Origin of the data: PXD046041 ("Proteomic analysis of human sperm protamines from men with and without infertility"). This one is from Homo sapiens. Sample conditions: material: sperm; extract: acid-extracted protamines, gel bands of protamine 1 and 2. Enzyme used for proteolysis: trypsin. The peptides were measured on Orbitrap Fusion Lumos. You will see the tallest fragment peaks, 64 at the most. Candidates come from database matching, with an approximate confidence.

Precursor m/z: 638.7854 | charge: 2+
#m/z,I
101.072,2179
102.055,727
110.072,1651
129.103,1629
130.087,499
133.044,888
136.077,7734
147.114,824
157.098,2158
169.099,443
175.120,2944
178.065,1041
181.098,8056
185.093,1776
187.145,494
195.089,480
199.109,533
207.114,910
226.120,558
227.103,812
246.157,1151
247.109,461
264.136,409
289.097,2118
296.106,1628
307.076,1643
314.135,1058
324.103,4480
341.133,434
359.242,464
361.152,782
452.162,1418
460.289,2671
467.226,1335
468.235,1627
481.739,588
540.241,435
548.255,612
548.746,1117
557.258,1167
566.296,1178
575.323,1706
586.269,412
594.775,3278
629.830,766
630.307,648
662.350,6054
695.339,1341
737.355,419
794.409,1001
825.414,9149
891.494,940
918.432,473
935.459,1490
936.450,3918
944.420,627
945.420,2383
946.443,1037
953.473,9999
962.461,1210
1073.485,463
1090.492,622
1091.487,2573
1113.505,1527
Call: YC(+57.02)QYSDTLAR (99%)
Mods: carbamidomethylation on C2; Formula: C54H81N15O19S; Calculated monoisotopic mass: 1275.5554 Da; Intensity explained: 57%; Observed mass: 1275.556 Da; Residues the ladder does not order: none
Identified fragments:
101.07: imm(Q)
133.04: imm(C(cam))
136.08: imm(Y)
175.12: y1
246.16: y2
289.10: int C(+57.02)Q
296.11: a2
324.10: b2
359.24: y3
452.16: b3
460.29: y4
468.24: y8-H2O^2
548.26: y9-H2O^2
548.75: y9-NH3^2
557.26: y9^2
575.32: y5
662.35: y6
825.41: y7
935.46: y8-H2O
936.45: y8-NH3
953.47: y8
1113.51: y9